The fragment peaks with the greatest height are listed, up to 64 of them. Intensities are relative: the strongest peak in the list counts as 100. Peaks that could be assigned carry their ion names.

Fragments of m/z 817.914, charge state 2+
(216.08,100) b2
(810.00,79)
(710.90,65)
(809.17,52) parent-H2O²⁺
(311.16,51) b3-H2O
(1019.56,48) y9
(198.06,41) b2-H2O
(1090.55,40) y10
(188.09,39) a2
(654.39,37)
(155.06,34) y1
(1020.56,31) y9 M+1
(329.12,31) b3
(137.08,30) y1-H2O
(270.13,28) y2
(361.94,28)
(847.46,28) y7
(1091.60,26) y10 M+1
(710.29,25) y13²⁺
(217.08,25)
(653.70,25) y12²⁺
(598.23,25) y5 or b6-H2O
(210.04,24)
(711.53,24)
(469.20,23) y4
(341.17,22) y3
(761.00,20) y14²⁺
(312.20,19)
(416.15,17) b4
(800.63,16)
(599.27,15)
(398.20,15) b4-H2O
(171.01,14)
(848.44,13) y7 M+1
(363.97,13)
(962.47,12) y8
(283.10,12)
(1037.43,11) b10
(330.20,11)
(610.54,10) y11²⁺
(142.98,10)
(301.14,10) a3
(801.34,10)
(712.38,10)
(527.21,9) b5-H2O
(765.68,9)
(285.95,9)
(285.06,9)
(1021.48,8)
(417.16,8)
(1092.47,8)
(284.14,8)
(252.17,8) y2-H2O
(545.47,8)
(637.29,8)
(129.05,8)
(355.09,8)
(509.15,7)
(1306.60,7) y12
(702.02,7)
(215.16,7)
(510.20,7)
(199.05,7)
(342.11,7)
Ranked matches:
1) NTISEAGDK[+8.0142]LEQADK[+8.0142] | 99%
PTMs: a heavy SILAC label on K9 and a heavy SILAC label on K15 | Formula: C54[13C]12H111N15[15N]4O28 | Calculated monoisotopic mass: 1633.8130 Da | Explained intensity: 60% | Residues whose order the peaks leave open: K9-L10

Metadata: The analysed material came from Saccharomyces cerevisiae. The study asks whether the conserved aspartic protease Ddi1 helps repair DNA-protein crosslinks in budding yeast. Chromatin from yeast lacking WSS1 and DDI1, complemented with either wild-type DDI1 or the protease-dead ddi1-D220A and treated with hydroxyurea, was compared by SILAC proteomics. Sample conditions: material: chromatin fraction. Digestion protease: trypsin. Fragmentation by HCD; spectra measured on Orbitrap Fusion. Expect fragment mass errors of up to 0.5 m/z.